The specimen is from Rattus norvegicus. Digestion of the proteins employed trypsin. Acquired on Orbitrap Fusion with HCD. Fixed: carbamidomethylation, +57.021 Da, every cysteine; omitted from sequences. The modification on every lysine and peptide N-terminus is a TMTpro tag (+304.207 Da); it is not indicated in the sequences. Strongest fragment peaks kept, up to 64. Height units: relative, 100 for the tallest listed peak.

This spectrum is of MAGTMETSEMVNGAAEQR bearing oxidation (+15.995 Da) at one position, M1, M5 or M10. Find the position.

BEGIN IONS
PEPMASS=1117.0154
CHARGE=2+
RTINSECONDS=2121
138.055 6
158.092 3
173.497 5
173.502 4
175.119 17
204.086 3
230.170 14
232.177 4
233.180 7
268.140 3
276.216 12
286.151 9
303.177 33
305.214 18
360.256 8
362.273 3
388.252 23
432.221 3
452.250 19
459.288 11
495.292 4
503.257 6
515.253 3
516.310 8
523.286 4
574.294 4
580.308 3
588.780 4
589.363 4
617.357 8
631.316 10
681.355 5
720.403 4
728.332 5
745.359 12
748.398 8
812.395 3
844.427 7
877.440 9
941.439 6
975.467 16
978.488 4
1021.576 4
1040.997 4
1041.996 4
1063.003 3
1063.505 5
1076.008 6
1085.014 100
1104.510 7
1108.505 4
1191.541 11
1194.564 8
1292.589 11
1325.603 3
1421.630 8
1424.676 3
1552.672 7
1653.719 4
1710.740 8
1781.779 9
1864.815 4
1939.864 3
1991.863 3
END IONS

Localization to M1 is in line with b1 at 452.250, y16 at 1710.740 and y17 at 1781.779; localization to M5 is not. The observation of b1 at 452.250, y9 at 975.467 and y12 at 1292.589 is consistent with M1 and inconsistent with M10. The modified site is M1, giving M[Oxidation]AGTMETSEMVNGAAEQR.

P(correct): 0.99
Assignments: precursor-CH4SO²⁺ at 1085.014; y2 at 303.177; b1 at 452.250; intact tag at 305.214; y1 at 175.119; y9 at 975.467; y7 at 745.359; b2-CH4SO at 459.288; y12 at 1292.589; y11 at 1191.541; y6 at 631.316; b6-CH4SO at 877.440; y17 at 1781.779; y2-NH3 at 286.151; b3-CH4SO at 516.310; b4-CH4SO at 617.357; b5-CH4SO at 748.398; y13 at 1421.630; y16 at 1710.740; b9-CH4SO at 1194.564; y8 at 844.427; y14 at 1552.672; y10 at 1104.510; b6 at 941.439; y4 at 503.257; b4 at 681.355; y7-NH3 at 728.332; b2 at 523.286; y15 at 1653.719; precursor-NH3²⁺ at 1108.505; b7-CH4SO at 978.488; a2 at 495.292; y5 at 574.294; b5 at 812.395; b3 at 580.308; b10-CH4SO at 1325.603; y3 at 432.221; y1-NH3 at 158.092; b11-CH4SO at 1424.676